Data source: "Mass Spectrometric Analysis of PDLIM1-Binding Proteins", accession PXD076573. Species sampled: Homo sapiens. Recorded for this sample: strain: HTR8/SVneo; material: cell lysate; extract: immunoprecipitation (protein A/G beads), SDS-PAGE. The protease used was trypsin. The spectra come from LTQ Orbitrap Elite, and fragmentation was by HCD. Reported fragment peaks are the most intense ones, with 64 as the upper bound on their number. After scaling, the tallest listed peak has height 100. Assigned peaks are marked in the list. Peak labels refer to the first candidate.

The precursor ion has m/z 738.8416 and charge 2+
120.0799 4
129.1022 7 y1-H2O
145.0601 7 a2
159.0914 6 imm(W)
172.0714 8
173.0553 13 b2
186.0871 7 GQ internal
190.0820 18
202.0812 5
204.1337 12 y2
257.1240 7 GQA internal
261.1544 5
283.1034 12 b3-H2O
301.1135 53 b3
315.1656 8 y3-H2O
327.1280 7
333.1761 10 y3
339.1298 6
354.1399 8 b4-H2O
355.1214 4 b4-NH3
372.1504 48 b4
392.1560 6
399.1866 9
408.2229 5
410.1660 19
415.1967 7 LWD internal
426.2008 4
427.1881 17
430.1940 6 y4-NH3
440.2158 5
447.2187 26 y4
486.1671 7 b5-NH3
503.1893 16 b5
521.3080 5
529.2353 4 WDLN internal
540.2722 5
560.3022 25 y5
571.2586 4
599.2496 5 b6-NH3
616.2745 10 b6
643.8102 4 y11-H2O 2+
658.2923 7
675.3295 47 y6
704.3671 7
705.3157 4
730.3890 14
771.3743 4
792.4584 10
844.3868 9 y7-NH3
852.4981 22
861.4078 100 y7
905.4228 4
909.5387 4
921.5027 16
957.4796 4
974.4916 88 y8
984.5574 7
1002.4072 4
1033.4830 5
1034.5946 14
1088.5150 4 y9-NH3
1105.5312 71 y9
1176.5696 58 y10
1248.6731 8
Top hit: DGQAMLWDLNEGK (secure, 99%)
Modified residues: none | Formula: C63H97N17O22S | Theoretical neutral mass: 1475.6715 Da | Error: -1.9 ppm | Bond coverage: 10 of 12 | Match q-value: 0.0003 | Order taken from the database: D1-G2, G12-K13